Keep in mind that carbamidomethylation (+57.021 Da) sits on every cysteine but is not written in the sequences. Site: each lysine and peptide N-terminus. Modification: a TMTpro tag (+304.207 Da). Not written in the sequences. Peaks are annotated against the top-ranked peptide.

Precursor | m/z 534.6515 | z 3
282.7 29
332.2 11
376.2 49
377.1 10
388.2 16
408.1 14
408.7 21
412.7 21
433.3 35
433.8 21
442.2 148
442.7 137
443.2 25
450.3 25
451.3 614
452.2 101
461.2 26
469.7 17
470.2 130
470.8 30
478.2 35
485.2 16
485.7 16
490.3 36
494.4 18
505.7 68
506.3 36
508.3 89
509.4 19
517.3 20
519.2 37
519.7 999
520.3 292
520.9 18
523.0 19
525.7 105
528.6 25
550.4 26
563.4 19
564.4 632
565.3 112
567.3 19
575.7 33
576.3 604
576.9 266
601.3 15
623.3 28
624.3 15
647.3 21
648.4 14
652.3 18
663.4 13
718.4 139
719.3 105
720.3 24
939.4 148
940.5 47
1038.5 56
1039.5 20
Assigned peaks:
m/z 519.7: b7++
m/z 564.4: y2
m/z 451.3: y1
m/z 576.3: b8++
m/z 939.4: b6
m/z 470.2: b6++
m/z 565.3: y2 iso1
m/z 452.2: y1 iso1
m/z 1038.5: b7
m/z 376.2: b1
m/z 940.5: b6 iso1
m/z 433.3: y1-H2O
m/z 282.7: y2++
m/z 461.2: b6-H2O++
m/z 528.6: parent-H2O+++
m/z 412.7: b5++
m/z 1039.5: b7 iso1
m/z 377.1: b1 iso1
Candidate peptides:
1) AYLGDDVLK - 99%
Monoisotopic mass: 1600.9322 Da
Mass error: +0.3 ppm
Bond coverage: 5 of 8
From protein: Uncharacterized protein (KY5_1258, A0A291Q452)
Protein's organism: Streptomyces formicae
Order not shown by the fragments: Y2-D5

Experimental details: This one is from Streptomyces formicae. The sample: material: whole-cell biomass; medium: SFM agar; time: 5 days growth. Proteins were cut into peptides with trypsin. Fragmentation was carried out by CID, with Orbitrap Eclipse as the instrument. Low-resolution MS/MS; allow 0.5 m/z on fragment masses.